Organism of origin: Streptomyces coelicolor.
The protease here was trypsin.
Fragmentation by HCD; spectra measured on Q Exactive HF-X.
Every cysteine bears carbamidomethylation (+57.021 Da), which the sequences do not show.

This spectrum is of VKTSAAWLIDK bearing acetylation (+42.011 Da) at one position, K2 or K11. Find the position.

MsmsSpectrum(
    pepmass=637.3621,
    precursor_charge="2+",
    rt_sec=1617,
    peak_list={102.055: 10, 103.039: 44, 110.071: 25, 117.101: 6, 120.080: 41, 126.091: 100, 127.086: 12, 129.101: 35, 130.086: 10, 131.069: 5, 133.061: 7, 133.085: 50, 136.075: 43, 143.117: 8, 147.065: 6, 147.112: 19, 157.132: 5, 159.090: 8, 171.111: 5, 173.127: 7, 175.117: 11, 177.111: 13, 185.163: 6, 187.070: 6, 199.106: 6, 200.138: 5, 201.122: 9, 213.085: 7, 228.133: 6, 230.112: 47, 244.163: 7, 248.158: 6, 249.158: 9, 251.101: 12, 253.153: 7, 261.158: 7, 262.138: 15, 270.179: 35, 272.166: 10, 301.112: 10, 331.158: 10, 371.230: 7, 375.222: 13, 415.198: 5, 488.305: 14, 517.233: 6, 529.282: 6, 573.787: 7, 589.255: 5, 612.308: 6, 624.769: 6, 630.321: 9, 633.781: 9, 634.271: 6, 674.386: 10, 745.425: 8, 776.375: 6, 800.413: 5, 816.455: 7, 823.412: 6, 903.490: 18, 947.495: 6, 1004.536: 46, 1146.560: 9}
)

The modification is on K2: VK(ac)TSAAWLIDK. y(1) at 147.112, b(2) at 270.179 and y(9) at 1004.536 will fit K2 but will not fit K11.

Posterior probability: 0.99
Annotated peaks: Imm-K(ac)-NH3 (126.091), y(1)-H2O (129.101), y(1)-NH3 (130.086), Imm-K(ac) (143.117), y(1) (147.112), Imm-W (159.090), internal SAA (230.112), b(2)-NH3 (253.153), y(2) (262.138), b(2) (270.179), internal TSAA (331.158), b(3) (371.230), y(3) (375.222), y(4) (488.305), y(5) (674.386), y(6) (745.425), y(7) (816.455), y(8) (903.490), y(9) (1004.536)